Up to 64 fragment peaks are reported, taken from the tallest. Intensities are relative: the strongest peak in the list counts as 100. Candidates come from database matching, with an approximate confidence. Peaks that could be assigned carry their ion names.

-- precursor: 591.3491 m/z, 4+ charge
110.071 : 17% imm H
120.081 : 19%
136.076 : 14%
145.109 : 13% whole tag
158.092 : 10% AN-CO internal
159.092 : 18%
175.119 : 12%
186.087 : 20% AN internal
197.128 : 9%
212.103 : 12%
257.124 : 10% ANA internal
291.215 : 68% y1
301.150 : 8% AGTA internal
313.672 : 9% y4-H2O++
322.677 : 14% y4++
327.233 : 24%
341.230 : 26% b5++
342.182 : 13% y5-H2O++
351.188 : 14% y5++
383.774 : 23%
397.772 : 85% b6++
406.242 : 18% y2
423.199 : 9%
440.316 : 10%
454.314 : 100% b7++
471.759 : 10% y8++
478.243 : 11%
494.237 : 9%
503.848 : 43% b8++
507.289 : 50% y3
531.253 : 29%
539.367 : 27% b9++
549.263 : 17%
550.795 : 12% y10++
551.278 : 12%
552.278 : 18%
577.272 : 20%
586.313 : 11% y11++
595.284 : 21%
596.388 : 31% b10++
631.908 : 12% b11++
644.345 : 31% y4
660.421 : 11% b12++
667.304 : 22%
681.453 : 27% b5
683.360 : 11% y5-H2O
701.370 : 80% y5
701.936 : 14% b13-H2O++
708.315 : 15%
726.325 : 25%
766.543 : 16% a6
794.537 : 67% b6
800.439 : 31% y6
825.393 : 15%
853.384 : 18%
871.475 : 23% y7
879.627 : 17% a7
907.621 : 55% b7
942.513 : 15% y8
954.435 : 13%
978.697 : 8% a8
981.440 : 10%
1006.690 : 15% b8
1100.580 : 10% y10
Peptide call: (+144.10)-GRLPLLLVANAGTAAVGHTDK(+144.10)
Certainty: high, 99%
Chemical formula: C99[13C]6H180N30[15N]2O29
Monoisotopic mass: 2361.3736 Da
Precursor mass error: -2.7 ppm
Backbone bonds with an ion: 16 of 20
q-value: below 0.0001
Measured neutral mass: 2361.367 Da
Residues the ladder does not order: G1-L5

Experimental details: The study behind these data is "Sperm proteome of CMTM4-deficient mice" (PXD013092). The specimen is from Mus musculus. Experimental condition: material: sperm; itraq mix: Cmtm4 knockout and wild type. The peptides result from digestion with trypsin. Instrument for these spectra: Q Exactive.